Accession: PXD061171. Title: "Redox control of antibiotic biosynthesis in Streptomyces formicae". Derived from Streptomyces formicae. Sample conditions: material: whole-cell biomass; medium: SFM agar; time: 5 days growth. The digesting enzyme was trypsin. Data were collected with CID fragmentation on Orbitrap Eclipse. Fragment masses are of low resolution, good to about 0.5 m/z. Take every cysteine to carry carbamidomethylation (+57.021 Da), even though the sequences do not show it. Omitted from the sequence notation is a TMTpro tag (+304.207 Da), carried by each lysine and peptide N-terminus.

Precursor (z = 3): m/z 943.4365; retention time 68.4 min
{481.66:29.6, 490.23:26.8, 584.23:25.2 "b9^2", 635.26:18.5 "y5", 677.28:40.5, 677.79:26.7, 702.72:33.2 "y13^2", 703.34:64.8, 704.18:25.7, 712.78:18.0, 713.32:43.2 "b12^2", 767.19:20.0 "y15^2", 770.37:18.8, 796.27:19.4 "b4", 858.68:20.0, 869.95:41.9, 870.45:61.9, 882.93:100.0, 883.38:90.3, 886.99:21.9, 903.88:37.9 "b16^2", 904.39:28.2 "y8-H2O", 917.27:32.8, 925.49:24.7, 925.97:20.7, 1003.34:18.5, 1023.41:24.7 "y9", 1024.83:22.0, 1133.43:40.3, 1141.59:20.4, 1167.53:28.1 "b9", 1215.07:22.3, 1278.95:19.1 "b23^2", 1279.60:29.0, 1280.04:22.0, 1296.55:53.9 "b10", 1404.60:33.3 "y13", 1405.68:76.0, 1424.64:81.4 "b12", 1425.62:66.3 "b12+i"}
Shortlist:
  DFDNGGSAVEGAPGNLTDGDSFEPR 0.90
Formula: C113[13C]7H179N31[15N]2O46; Calculated monoisotopic mass: 2827.2857 Da; From protein: Extracellular ribonuclease Bsn (KY5_6584c, A0A291QJ55); Location: 161-185; Taxon: Streptomyces formicae